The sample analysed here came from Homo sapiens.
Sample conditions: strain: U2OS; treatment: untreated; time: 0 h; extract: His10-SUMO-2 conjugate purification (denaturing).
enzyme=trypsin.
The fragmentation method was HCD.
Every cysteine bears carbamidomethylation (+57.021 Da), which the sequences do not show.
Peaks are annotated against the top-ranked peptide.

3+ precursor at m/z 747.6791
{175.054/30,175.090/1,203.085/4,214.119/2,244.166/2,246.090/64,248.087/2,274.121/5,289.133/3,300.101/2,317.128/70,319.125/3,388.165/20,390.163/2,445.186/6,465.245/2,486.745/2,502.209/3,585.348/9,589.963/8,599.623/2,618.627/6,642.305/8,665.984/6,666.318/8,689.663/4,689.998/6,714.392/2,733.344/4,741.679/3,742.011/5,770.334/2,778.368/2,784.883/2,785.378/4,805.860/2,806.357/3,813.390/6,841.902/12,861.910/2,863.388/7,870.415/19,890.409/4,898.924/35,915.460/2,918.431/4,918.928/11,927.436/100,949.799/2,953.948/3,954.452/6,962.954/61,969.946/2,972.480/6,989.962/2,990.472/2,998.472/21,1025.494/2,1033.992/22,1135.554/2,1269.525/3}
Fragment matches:
244.17 y_2
585.35 y_6
714.39 y_7
915.46 y_10
972.48 y_11
486.75 y_11^2
1135.55 y_12
784.88 y_16^2
813.39 y_17^2
841.90 y_18^2
870.42 y_19^2
898.92 y_20^2
927.44 y_21^2
962.95 y_22^2
642.31 y_22^3
998.47 y_23^2
665.98 y_23^3
1033.99 y_24^2
689.66 y_24^3
175.05 b_1
246.09 b_2
317.13 b_3
388.17 b_4
445.19 b_5
502.21 b_6
890.41 y_20-NH3^2
918.43 y_21-H2O^2
918.93 y_21-NH3^2
953.95 y_22-H2O^2
989.96 y_23-NH3^2
289.13 a_3
741.68 parent-H2O^3
214.12 int AAA
666.32 y_23^3 M+1
690.00 y_24^3 M+1
742.01 parent-H2O^3 M+1
785.38 y_16^2 M+1
954.45 y_22-H2O^2 M+1
990.47 y_23-NH3^2 M+1
Assignment: [Carbamyl]-MAAAGGGGGGGRYYGGGSEGGRAPK
Confidence in the match: 99%
Modified residues: carbamylation on the N-terminus; Precursor mass error: +0.6 ppm; Protein: Heterogeneous nuclear ribonucleoprotein L (HNRNPL, P14866); Position in protein: 35-59; Measured neutral mass: 2240.015 Da; Order not fixed by the main ion series: G10-Y13, G16-S18, G20-A23, P24-K25